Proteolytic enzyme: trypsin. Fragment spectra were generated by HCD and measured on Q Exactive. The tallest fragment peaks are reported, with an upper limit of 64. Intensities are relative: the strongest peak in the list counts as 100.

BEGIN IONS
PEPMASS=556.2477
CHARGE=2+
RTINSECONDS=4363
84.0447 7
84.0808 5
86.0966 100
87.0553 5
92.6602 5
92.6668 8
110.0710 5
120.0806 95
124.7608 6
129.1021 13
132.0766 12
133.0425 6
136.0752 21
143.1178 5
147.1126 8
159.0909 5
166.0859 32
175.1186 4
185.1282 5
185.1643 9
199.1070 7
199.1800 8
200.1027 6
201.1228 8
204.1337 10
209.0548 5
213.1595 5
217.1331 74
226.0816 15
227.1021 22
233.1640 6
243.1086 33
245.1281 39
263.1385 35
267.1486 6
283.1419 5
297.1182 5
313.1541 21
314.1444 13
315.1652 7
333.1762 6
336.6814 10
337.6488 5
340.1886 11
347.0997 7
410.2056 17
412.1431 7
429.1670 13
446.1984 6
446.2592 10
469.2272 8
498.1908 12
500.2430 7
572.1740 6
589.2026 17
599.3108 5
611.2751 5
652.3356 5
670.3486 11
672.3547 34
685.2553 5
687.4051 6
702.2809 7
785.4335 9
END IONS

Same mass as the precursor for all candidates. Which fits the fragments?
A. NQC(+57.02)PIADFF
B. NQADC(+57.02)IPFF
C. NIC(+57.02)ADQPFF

Option: B; peptide: NQADC(+57.02)IPFF. Matched b and y ions by option: 3 for A, 8 for B and 4 for C.

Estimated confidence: very strong
Peak annotations:
immonium Q-NH3: 84.0447
immonium L/I: 86.0966
a(1): 87.0553
immonium F: 120.0806
immonium C(cam): 133.0425
y(1): 166.0859
internal-QA: 200.1027
internal-PF-CO: 217.1331
b(2)-NH3: 226.0816
b(2): 243.1086
internal-PF: 245.1281
b(3)-NH3: 297.1182
y(2): 313.1541
b(3): 314.1444
internal-ADC(+57.02): 347.0997
y(3): 410.2056
b(4)-NH3: 412.1431
b(4): 429.1670
b(5)-NH3: 572.1740
b(5): 589.2026
b(6)-NH3: 685.2553
b(6): 702.2809